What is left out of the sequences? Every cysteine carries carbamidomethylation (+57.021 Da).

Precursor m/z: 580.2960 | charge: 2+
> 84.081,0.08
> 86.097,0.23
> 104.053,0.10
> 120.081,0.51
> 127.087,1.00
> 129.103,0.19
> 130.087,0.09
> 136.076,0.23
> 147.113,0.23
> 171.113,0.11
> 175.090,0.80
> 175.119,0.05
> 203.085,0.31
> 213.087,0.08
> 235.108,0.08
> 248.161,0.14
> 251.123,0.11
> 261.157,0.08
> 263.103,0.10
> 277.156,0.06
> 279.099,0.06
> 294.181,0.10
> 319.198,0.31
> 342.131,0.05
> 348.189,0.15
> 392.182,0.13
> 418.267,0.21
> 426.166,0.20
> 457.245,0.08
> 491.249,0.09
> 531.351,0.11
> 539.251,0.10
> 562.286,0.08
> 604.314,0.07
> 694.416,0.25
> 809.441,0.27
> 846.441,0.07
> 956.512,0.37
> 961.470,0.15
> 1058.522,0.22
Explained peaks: 147.113: y1 | 294.181: y2 | 457.245: y3 | 604.314: y4 | 846.441: y6 | 961.470: y7 | 1058.522: y8 | 129.103: y1-H2O | 130.087: y1-NH3 | 277.156: y2-NH3 | 171.113: a2 | 342.131: int PDE | 84.081: immonium K-NH3 | 86.097: immonium L/I | 120.081: immonium F | 136.076: immonium Y
Peptide call: TPDELFYFK
Estimated confidence: high
Monoisotopic mass: 1158.5597 Da
Cleavages seen: 7 of 8
Protein's organism: Sordaria macrospora
Order taken from the database: E4-L5
Another precursor seems to contribute: AMFDYLVATK/2 at m/z 579.80, with 203.085: b2 | 248.161: y2 | 319.198: y3 | 418.267: y4 | 531.351: y5 | 694.416: y6 | 809.441: y7 | 956.512: y8

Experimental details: The sample is from Sordaria macrospora. Sample conditions: material: mycelium; medium: Sordaria Westergaard's medium with 50 nM biotin and 40 mg/L arginine; time: 4 days growth; treatment: biotin boost 10 µM, 30 min; extract: biotin affinity purification (Strep-Tactin). The sample was digested using trypsin. These spectra were measured on Q Exactive HF. These are deconvoluted peaks, so an ion of higher charge, the precursor included, can appear at its 1+ m/z.